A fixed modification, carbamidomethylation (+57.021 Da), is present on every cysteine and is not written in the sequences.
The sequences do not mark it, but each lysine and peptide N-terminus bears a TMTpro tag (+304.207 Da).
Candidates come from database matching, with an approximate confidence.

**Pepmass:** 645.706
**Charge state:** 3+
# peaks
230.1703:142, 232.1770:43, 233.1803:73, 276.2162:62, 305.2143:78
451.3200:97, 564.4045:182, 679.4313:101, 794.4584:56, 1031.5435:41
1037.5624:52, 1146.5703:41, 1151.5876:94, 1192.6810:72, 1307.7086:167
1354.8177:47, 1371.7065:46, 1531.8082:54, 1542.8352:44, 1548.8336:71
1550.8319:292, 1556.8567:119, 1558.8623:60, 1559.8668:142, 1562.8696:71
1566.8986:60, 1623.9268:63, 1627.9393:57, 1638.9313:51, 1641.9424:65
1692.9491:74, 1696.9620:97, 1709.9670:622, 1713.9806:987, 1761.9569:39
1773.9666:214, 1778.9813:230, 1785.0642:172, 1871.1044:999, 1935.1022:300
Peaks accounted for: {"cleaved tag": 305.2143, "y1": 451.3200, "y2": 564.4045, "y3": 679.4313, "y4": 794.4584, "b5-CH4SO": 1192.6810, "b6-CH4SO": 1307.7086, "y6": 1354.8177, "b6": 1371.7065, "parent": 1935.1022}
Top candidate: M(+15.99)EQKN(+0.98)DLK (85%); else none of these (15%)
Modifications: oxidation on M1 and deamidation on N5
Bond coverage: 5 of 7
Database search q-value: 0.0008
Protein's organism: Python bivittatus
Neutral mass: 1934.096 Da
Order not fixed by the main ion series: M1-E2, Q3-K4

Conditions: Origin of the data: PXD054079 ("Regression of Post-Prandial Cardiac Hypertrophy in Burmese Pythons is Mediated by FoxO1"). Organism of origin: Python bivittatus. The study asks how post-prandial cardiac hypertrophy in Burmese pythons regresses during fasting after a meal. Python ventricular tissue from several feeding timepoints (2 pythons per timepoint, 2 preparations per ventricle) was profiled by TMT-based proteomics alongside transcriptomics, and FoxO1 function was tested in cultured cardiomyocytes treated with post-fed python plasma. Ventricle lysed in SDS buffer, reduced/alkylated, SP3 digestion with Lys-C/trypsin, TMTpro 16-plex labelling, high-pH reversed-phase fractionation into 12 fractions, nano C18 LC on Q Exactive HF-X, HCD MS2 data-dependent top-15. Recorded for this sample: material: heart ventricle tissue; mixed: pooled feeding timepoints (TMT multiplex). Protease used: trypsin. Data were collected on Q Exactive HF-X. Note that fragments of known charge are reported as if singly charged.